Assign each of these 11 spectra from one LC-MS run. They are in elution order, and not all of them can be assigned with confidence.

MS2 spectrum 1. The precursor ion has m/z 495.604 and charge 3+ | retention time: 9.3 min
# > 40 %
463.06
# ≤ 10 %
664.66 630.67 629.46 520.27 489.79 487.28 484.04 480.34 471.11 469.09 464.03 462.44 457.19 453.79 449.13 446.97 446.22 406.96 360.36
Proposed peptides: {"[Acetyl]-MWTGGRRPGRLR": "60%"}
Ion assignments: 489.79: parent-H2O^3

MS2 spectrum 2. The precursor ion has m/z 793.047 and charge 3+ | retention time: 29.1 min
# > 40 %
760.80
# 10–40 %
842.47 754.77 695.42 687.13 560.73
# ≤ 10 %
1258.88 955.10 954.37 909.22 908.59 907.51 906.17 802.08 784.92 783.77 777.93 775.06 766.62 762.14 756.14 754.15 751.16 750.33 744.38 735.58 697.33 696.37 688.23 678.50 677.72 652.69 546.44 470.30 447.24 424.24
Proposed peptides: {"[TMT6plex]-GHAGGQRPEPSS[Phospho]PDGPAPPTR": "85%"}
Explained intensity: 68%
Species: Mus musculus
Ion assignments: 470.30: y4, 695.42: y7, 907.51: y9, 447.24: b7^2, 560.73: b9^2, 678.50: y7-NH3, 687.13: b12-H3PO4^2, 760.80: parent-H3PO4^3, 696.37: y7+i, 908.59: y9+i

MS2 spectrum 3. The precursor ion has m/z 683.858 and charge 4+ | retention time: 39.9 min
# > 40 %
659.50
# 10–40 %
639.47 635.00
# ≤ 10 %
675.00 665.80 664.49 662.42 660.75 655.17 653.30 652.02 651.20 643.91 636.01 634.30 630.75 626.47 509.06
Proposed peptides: not identified

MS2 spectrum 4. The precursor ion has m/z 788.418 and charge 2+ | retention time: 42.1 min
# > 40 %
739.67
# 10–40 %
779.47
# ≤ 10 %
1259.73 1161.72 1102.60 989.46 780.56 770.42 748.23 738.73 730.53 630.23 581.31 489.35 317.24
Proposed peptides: {"[TMT6plex]-SPPGGT[Phospho]HGSLK[TMT6plex]": "80%", "[TMT6plex]-SPPGGTHGS[Phospho]LK[TMT6plex]": "20%"}
Too few site-determining ions to place the modification firmly.
Species: Mus musculus
Ion assignments (best match): 489.35: y2, 770.42: y5, 630.23: y10^2, 317.24: b1, 1161.72: y10-H3PO4, 581.31: y10-H3PO4^2, 989.46: b9-H3PO4, 1102.60: b10-H3PO4, 739.67: parent-H3PO4^2, 779.47: parent-H2O^2

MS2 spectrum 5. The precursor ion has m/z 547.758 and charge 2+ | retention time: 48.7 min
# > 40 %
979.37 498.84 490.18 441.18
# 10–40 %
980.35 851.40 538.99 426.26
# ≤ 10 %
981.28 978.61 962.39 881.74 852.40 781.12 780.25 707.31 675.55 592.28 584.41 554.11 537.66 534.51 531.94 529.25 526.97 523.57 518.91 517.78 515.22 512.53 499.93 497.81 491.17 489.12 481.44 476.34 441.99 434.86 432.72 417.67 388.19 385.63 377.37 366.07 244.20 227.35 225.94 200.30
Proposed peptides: {"[TMT6plex]-ASPS[Phospho]QAQP": "95%"}
Explained intensity: 47%
Species: Mus musculus
Ion assignments: 244.20: y2, 388.19: b2, 780.25: b5, 851.40: b6, 979.37: b7, 225.94: y2-H2O, 426.26: y4-NH3, 592.28: y5-H2O, 498.84: parent-H3PO4^2, 538.99: parent-H2O^2, 781.12: b5+i, 852.40: b6+i, 980.35: b7+i

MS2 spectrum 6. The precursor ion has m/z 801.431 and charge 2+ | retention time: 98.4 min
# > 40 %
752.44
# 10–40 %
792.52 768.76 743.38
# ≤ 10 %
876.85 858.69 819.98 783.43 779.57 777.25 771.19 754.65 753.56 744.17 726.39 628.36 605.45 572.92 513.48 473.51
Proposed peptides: {"[TMT6plex]-TIS[Phospho]DGTISAAK[TMT6plex]": "60%", "[TMT6plex]-T[Phospho]ISDGTISAAK[TMT6plex]": "30%"}
Too few site-determining ions to place the modification firmly.
Species: Mus musculus
Ion assignments (best match): 605.45: y4, 726.39: b4, 783.43: b5, 513.48: b3-H3PO4, 628.36: b4-H3PO4, 752.44: parent-H3PO4^2, 792.52: parent-H2O^2

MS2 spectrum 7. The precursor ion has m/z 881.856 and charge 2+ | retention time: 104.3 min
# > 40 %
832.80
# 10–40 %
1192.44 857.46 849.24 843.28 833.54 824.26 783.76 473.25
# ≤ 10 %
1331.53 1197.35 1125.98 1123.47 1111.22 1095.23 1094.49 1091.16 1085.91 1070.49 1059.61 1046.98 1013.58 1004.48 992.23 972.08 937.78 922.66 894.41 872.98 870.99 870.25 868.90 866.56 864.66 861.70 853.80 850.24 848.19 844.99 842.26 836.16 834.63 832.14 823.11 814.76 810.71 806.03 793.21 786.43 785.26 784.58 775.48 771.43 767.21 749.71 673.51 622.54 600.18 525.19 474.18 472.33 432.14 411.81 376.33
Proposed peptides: {"[TMT6plex]-SDS[Phospho]DYDMS[Phospho]PK[TMT6plex]": "75%", "[TMT6plex]-SDSDY[Phospho]DMS[Phospho]PK[TMT6plex]": "15%", "[TMT6plex]-S[Phospho]DSDYDMS[Phospho]PK[TMT6plex]": "5%"}
Too few site-determining ions to place the modification firmly.
Species: Mus musculus
Ion assignments (best match): 376.33: y1, 473.25: y2, 771.43: y4, 525.19: y6^2, 1331.53: y8, 432.14: b2, 992.23: b6, 1123.47: b7, 894.41: b6-H3PO4, 1192.44: b8-H3PO4, 849.24: a5, 832.80: parent-H3PO4^2, 872.98: parent-H2O^2, 474.18: y2+i

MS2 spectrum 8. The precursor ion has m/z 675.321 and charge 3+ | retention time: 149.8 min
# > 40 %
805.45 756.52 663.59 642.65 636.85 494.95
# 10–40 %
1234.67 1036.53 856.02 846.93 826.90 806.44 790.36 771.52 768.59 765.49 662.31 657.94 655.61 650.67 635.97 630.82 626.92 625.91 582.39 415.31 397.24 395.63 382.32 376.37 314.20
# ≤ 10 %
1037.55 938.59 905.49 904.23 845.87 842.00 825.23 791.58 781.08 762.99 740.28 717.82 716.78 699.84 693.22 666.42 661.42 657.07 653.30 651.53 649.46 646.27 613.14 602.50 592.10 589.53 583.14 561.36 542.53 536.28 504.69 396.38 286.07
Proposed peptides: {"[Acetyl]-SALTPPT[Phospho]DMPTPTTDK[TMT6plex]": "85%", "[Acetyl]-SALTPPTDMPT[Phospho]PTTDK[TMT6plex]": "10%"}
Too few site-determining ions to place the modification firmly.
Explained intensity: 38%
Ion assignments (best match): 376.37: y1, 494.95: y7^2, 1234.67: y9, 805.45: y12^2, 856.02: y13^2, 314.20: b3, 415.31: b4, 790.36: b7, 905.49: b8, 1036.53: b9, 666.42: b12^2, 716.78: b13^2, 825.23: b15^2, 846.93: y13-H2O^2, 397.24: b4-H2O, 395.63: y5^2 or b7^2, 642.65: parent-H3PO4^3, 1037.55: b9+i

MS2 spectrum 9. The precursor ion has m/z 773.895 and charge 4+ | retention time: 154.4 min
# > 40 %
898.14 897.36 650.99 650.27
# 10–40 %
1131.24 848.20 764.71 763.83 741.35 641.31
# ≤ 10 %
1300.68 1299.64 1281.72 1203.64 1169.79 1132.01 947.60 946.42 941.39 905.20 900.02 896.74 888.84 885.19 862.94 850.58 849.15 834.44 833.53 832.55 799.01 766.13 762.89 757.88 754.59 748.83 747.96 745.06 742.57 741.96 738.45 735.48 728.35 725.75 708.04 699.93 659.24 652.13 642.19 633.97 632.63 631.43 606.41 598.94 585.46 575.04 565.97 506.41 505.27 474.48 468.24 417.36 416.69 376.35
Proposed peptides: {"[TMT6plex]-LTRESGT[Phospho]DFPIPAVPPGTDPETEK[TMT6plex]": "45%", "[TMT6plex]-LTRES[Phospho]GTDFPIPAVPPGTDPETEK[TMT6plex]": "35%", "[TMT6plex]-LT[Phospho]RESGTDFPIPAVPPGTDPETEK[TMT6plex]": "15%"}
Too few site-determining ions to place the modification firmly.
Species: Mus musculus
Ion assignments (best match): 376.35: y1, 606.41: y3, 735.48: y4, 832.55: y5, 947.60: y6, 1299.64: y10, 650.27: y10^2, 585.46: b8^2, 848.20: b13^2, 1131.24: b19^2, 763.83: b12-H3PO4^2 or b11^2, 897.36: b14^2 or b15-H3PO4^2, 833.53: y5+i, 1300.68: y10+i

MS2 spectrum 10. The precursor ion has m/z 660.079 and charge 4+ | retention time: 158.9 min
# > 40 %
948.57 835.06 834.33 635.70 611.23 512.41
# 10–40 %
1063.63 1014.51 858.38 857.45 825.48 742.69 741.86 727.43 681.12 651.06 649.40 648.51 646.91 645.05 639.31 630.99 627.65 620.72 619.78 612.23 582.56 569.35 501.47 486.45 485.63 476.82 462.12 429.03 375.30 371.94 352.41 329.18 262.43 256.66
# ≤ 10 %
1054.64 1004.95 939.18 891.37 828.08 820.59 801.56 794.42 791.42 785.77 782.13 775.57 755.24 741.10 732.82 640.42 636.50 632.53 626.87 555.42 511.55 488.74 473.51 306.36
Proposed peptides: {"[TMT6plex]-VPRPEDTLTY[Phospho]ADLDMVHLSR": "80%", "[TMT6plex]-VPRPEDTLT[Phospho]YADLDMVHLSR": "15%"}
Too few site-determining ions to place the modification firmly.
Ion assignments (best match): 262.43: y2, 375.30: y3, 512.41: y4, 611.23: y5, 306.36: y5^2, 371.94: y6^2, 857.45: y7, 329.18: b1, 582.56: b3, 834.33: b12^2, 891.37: b13^2, 948.57: b14^2, 1063.63: b16^2, 741.86: b10^2 or y12-H2O^2, 612.23: y5+i

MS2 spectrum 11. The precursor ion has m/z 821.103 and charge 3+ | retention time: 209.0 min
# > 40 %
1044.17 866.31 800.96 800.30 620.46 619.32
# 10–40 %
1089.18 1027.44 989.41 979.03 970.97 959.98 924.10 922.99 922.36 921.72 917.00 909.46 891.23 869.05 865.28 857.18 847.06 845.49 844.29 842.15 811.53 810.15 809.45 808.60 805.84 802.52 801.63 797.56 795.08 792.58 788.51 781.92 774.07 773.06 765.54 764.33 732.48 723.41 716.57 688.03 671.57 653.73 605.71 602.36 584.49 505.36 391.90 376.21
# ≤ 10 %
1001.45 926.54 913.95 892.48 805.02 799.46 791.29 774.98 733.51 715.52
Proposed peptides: {"[TMT6plex]-TIS[Phospho]AQDTLAYATALLNEK[TMT6plex]": "60%", "[TMT6plex]-TISAQDT[Phospho]LAYATALLNEK[TMT6plex]": "15%", "[TMT6plex]-T[Phospho]ISAQDTLAYATALLNEK[TMT6plex]": "5%", "[TMT6plex]-TISAQDTLAY[Phospho]ATALLNEK[TMT6plex]": "5%"}
Too few site-determining ions to place the modification firmly.
Species: Mus musculus
Ion assignments (best match): 376.21: y1, 505.36: y2, 619.32: y3, 732.48: y4, 845.49: y5, 605.71: b9^2, 922.36: b15^2, 979.03: b16^2, 788.51: parent-H3PO4^3, 620.46: y3+i, 733.51: y4+i

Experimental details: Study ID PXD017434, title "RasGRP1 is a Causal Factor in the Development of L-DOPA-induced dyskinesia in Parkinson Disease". Organism: Mus musculus. Striatum lysed in RIPA, acetone precipitated, reduced/alkylated, trypsin digested, TMT labelled and pooled; phosphopeptides enriched with Fe-NTA; nanoLC on PepMap C18 (240 min gradient), Orbitrap Fusion SPS-MS3. Sample details: material: striatum; treatment: L-DOPA; extract: phosphopeptide enrichment (Fe-NTA). Cleavage enzyme: trypsin. Instrument: Orbitrap Fusion; fragmentation: CID. Fragment m/z values are accurate only to about 0.5.